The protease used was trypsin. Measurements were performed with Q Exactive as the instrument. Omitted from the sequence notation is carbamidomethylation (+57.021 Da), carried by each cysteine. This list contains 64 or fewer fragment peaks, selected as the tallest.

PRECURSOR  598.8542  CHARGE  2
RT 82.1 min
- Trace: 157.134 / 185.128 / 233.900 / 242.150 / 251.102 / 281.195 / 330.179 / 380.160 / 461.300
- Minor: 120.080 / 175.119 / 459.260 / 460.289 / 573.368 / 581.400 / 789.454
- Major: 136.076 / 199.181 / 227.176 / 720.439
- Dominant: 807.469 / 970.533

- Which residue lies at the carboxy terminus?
  The residue is arginine (R).

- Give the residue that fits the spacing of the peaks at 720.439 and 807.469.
  The difference is 87.030, which corresponds to serine (S), residue mass 87.032.

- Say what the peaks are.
  175.119	y1
460.289	y4
573.368	y5
720.439	y6
807.469	y7
970.533	y8
227.176	b2
330.179	y3-NH3
789.454	y7-H2O
459.260	b4-H2O
199.181	a2
251.102	int(YS)
120.080	F immonium
136.076	Y immonium

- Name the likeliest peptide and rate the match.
  LLYSFILTAR
Reliability: near certain, 99%

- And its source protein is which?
  Dynein heavy chain at 62B (Dhc62B, Q7KVA7), residues 3215 to 3224.

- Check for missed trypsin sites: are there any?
  None were missed.

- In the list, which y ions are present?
  y1, y4, y5, y6, y7 and y8.

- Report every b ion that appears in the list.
  b2.